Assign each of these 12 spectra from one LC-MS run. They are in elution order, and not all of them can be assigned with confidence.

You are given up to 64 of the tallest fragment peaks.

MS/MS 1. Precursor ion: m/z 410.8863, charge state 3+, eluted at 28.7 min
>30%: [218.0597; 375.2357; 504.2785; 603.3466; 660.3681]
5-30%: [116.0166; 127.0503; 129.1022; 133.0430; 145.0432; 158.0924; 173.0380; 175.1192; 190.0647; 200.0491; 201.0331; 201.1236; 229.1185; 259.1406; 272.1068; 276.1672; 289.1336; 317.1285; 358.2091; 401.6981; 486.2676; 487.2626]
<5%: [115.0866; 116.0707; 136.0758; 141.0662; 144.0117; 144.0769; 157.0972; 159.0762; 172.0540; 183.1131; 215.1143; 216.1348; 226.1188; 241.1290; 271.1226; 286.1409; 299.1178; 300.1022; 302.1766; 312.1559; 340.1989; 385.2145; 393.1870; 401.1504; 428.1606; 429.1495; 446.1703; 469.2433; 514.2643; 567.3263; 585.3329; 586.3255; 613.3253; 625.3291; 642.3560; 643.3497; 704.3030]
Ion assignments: -
Peptide call: no confident match
A peptide near this m/z would explain some peaks: C[+57.0215]GVEVTR [z=2] - y1 175.1192, b2 218.0597, y2 276.1672, b3 317.1285, y3 375.2357, b4 446.1703, y4 504.2785, y5 603.3466, y6 660.3681

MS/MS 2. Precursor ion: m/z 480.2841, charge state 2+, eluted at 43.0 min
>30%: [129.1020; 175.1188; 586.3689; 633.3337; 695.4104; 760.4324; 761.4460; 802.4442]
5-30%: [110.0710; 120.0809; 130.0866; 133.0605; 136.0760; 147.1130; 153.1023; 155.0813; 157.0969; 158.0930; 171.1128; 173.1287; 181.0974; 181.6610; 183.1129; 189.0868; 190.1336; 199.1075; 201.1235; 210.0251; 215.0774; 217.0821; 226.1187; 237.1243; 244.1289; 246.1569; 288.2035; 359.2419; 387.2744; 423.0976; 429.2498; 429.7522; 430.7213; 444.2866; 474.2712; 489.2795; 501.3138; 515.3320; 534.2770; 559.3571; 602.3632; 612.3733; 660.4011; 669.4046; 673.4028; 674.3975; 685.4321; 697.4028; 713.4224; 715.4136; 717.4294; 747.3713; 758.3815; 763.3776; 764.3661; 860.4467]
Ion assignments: -
Peptide call: no reliable match
A peptide near this m/z would explain some peaks: TPSATAALAR [z=2] - y1 175.1188, b2 199.1075, y2 246.1569, y3 359.2419, y5 501.3138, y6 602.3632, y7 673.4028, y8 760.4324

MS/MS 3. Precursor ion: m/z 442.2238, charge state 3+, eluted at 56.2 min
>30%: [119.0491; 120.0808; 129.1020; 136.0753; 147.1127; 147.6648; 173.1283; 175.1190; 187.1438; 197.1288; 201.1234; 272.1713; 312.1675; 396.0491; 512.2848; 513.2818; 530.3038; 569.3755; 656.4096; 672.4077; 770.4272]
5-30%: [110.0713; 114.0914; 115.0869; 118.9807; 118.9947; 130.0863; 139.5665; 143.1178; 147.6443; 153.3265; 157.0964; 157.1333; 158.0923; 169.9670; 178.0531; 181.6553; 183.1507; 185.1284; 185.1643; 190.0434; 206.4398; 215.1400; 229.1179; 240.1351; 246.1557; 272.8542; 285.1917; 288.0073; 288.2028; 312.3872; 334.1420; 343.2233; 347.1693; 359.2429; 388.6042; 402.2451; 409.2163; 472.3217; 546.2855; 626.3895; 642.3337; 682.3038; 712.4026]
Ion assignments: -
Peptide call: no peptide assigned

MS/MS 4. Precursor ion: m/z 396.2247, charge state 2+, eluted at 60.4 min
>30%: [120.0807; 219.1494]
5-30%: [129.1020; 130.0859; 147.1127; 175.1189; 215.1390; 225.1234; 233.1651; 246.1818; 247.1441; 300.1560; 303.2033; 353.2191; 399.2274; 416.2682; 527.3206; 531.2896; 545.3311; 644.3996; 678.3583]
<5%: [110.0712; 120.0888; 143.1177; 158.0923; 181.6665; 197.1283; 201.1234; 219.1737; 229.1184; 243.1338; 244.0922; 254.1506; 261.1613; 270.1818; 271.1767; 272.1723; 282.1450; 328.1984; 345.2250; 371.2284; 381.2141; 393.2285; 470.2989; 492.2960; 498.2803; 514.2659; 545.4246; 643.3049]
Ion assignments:
175.1189  y1
345.2250  y3
531.2896  y5
678.3583  y6
261.1613  b2
158.0923  y1-NH3
271.1767  y2-NH3
328.1984  y3-NH3
514.2659  y5-NH3
233.1651  a2
244.0922  internal-DAG
120.0807  imm. F
Peptide call: LFDAGIR
Assignment confidence: 0.85

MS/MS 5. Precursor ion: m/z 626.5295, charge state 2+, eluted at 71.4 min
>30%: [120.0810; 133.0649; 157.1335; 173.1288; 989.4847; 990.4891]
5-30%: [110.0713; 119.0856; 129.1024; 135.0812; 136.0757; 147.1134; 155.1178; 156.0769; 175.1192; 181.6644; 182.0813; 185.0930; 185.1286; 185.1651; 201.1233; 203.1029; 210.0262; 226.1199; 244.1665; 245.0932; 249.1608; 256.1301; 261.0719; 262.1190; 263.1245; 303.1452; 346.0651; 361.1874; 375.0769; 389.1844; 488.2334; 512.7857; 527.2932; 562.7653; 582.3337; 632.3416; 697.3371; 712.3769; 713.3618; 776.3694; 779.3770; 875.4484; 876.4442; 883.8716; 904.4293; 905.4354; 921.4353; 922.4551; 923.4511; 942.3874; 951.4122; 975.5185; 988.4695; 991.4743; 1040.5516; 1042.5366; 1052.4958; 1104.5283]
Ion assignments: -
Peptide call: no reliable match

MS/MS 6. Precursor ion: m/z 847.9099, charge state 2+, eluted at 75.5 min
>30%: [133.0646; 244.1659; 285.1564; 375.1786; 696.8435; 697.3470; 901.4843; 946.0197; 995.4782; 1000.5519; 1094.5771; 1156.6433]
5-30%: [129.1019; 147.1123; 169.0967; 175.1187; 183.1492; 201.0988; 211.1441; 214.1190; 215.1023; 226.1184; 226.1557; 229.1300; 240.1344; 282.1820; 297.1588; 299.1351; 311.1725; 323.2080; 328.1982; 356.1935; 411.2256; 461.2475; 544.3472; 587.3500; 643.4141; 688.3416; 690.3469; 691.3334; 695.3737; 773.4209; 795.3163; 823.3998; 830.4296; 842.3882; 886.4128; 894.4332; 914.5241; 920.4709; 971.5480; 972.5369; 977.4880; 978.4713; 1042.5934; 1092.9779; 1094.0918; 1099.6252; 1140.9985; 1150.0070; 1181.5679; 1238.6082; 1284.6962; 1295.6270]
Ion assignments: -
Peptide call: none found

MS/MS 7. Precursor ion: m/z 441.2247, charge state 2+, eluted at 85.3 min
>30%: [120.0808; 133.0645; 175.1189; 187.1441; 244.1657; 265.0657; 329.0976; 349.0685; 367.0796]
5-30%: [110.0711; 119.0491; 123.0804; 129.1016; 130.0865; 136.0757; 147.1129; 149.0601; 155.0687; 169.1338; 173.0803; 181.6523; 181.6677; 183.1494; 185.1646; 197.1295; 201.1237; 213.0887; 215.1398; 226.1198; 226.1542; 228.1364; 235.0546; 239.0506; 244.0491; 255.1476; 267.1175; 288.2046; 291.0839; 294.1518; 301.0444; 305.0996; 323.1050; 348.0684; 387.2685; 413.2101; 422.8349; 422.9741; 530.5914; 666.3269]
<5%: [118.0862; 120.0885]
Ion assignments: -
Peptide call: not identified

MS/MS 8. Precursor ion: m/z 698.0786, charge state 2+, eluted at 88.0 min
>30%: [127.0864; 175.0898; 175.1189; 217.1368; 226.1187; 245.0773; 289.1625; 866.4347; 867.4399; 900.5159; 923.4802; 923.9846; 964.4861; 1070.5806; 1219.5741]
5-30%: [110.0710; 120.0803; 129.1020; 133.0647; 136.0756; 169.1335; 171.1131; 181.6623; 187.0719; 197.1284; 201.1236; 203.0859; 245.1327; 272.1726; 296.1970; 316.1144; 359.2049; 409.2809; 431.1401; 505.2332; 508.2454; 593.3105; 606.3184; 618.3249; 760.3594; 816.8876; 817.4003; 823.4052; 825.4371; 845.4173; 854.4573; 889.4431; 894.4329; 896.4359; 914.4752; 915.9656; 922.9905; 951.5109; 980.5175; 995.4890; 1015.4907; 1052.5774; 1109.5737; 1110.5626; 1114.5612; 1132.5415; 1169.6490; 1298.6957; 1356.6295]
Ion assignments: -
Peptide call: unassigned
A peptide near this m/z would explain some peaks: AMEDADEVPVVIYHSHTATEAYPSR [z=4] - y1 175.1189, b2 203.0859, y3 359.2049, y8 894.4329, y10 1132.5415, y11 1219.5741, y12 1356.6295

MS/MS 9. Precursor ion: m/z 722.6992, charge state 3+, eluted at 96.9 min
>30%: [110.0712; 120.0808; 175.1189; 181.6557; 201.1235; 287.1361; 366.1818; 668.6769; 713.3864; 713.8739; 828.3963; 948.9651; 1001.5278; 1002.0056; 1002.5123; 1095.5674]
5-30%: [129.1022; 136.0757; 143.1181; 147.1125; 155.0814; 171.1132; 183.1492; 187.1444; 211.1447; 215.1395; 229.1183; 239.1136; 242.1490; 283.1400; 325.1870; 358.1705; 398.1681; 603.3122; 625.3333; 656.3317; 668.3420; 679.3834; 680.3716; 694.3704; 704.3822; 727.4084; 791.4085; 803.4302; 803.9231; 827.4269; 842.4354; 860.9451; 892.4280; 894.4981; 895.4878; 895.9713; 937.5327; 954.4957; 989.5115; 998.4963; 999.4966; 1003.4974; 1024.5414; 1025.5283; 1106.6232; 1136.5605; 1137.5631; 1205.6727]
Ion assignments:
175.1189  y1
892.4280  y15^2+
948.9651  y16^2+
998.4963  y17^2+
171.1132  b2
143.1181  a2
120.0808  imm. F
Peptide call: VAVIELDSDRQEFGVDAFR
Assignment confidence: 0.35

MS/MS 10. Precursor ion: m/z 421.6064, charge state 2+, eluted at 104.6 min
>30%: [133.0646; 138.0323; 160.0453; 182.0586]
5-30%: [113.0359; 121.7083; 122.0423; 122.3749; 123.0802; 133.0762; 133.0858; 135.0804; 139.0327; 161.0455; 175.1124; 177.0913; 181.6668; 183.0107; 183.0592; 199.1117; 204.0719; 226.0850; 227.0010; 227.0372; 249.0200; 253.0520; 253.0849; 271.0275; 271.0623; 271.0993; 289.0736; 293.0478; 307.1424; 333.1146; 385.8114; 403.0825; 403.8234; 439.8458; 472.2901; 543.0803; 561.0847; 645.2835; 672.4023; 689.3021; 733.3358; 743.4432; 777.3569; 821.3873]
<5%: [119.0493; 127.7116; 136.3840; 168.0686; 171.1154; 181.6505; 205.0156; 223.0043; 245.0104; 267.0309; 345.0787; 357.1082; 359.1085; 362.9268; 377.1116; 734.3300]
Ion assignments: -
Peptide call: unknown

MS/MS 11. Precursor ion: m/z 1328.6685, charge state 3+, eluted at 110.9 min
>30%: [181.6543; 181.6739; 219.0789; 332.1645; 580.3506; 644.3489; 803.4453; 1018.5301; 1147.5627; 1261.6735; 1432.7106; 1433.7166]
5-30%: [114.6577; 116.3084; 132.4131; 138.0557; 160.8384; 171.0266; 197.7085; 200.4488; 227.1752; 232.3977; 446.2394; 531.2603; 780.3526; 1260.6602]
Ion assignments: -
Peptide call: no reliable match

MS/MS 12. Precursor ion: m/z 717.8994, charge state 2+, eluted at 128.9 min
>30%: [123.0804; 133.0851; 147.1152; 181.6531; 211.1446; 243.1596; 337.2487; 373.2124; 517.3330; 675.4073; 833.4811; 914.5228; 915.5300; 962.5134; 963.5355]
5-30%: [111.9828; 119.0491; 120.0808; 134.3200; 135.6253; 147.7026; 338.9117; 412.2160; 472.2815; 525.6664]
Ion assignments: -
Peptide call: none found

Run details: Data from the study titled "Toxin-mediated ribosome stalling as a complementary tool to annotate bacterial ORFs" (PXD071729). Organism of origin: Mycobacterium tuberculosis H37Rv. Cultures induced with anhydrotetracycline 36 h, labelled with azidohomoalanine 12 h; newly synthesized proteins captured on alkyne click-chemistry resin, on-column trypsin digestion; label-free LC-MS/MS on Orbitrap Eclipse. For digestion, trypsin was used. Instrument for these spectra: Orbitrap Eclipse.